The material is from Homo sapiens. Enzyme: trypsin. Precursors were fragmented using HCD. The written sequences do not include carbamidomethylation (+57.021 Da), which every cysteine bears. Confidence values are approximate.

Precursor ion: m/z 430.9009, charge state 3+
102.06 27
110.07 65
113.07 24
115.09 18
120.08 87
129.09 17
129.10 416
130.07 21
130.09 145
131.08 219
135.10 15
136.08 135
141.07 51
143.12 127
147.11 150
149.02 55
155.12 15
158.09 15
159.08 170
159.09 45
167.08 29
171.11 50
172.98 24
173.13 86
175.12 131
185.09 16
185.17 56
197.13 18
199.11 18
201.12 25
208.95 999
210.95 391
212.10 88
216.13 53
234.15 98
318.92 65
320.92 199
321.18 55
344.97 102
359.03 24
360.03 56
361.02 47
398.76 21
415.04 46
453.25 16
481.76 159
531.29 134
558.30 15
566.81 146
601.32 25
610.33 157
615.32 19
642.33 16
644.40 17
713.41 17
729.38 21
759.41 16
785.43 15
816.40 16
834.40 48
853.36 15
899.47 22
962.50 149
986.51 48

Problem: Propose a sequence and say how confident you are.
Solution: ASAVGERLWSSK [90%]

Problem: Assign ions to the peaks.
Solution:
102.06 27 Imm-E
110.07 65 ?
113.07 24 ?
115.09 18 ?
120.08 87 ?
129.09 17 ?
129.10 416 y1-H2O
130.07 21 ?
130.09 145 y1-NH3
131.08 219 a2
135.10 15 ?
136.08 135 ?
141.07 51 b2-H2O
143.12 127 ?
147.11 150 y1
149.02 55 ?
155.12 15 ?
158.09 15 ?
159.08 170 b2
159.09 45 Imm-W
167.08 29 ?
171.11 50 ?
172.98 24 ?
173.13 86 ?
175.12 131 ?
185.09 16 ?
185.17 56 ?
197.13 18 ?
199.11 18 ?
201.12 25 ?
208.95 999 ?
210.95 391 ?
212.10 88 b3-H2O
216.13 53 y2-H2O
234.15 98 y2
318.92 65 ?
320.92 199 ?
321.18 55 y3
344.97 102 ?
359.03 24 ?
360.03 56 ?
361.02 47 ?
398.76 21 ?
415.04 46 ?
453.25 16 ?
481.76 159 y8++
531.29 134 y9++
558.30 15 y10-NH3++
566.81 146 y10++
601.32 25 y11-H2O++
610.33 157 y11++
615.32 19 ?
642.33 16 ?
644.40 17 ?
713.41 17 ?
729.38 21 ?
759.41 16 ?
785.43 15 ?
816.40 16 ?
834.40 48 ?
853.36 15 ?
899.47 22 ?
962.50 149 y8
986.51 48 ?

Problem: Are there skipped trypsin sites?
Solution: Yes: after R7 (1 in all).